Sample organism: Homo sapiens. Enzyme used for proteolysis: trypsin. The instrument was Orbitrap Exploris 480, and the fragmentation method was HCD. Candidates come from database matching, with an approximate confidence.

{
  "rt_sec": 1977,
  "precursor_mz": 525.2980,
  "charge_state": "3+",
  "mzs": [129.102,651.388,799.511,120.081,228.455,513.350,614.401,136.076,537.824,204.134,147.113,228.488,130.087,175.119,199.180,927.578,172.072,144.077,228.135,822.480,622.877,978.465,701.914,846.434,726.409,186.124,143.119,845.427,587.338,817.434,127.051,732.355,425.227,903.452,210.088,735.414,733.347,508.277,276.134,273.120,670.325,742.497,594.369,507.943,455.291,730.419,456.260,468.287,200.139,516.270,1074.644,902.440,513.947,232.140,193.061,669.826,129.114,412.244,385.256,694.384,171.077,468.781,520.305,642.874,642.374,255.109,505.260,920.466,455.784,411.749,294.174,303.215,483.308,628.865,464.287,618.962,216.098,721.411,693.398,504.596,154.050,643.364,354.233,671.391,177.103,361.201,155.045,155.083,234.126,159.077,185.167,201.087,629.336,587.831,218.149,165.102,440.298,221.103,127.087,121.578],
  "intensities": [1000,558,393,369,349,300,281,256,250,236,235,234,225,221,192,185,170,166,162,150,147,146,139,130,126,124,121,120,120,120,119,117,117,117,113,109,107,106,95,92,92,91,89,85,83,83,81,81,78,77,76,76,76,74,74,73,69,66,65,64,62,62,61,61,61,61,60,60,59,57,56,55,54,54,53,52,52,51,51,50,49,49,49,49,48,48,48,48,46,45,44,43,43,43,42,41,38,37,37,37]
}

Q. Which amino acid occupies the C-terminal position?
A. Residue: lysine (K).

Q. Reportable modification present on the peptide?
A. No reportable modification.

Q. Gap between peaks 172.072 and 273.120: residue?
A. A residue mass of 101.048, that of threonine (T), matches the observed gap of 101.048.

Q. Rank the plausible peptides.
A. {"NGTGGLFQGKTPLRK": "99%"}

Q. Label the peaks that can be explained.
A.
147.113 y1
303.215 y2
513.350 y4
614.401 y5
742.497 y6
799.511 y7
927.578 y8
464.287 y8^2
1074.644 y9
537.824 y9^2
594.369 y10^2
622.877 y11^2
651.388 y12^2
701.914 y13^2
730.419 y14^2
172.072 b2
273.120 b3
129.102 y1-H2O
130.087 y1-NH3
200.139 y3-NH3^2
455.291 y8-H2O^2
455.784 y8-NH3^2
642.374 y12-H2O^2
642.874 y12-NH3^2
693.398 y13-NH3^2
721.411 y14-H2O^2
155.045 b2-NH3
255.109 b3-H2O
144.077 a2
216.098 int GTG
228.135 int GGL
120.081 immonium F
129.114 immonium R

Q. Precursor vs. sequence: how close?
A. The expected m/z is 525.2985, making the error -0.9 ppm.

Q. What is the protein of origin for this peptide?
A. Targeting protein for Xklp2 (TPX2, Q9ULW0), residues 49 to 63.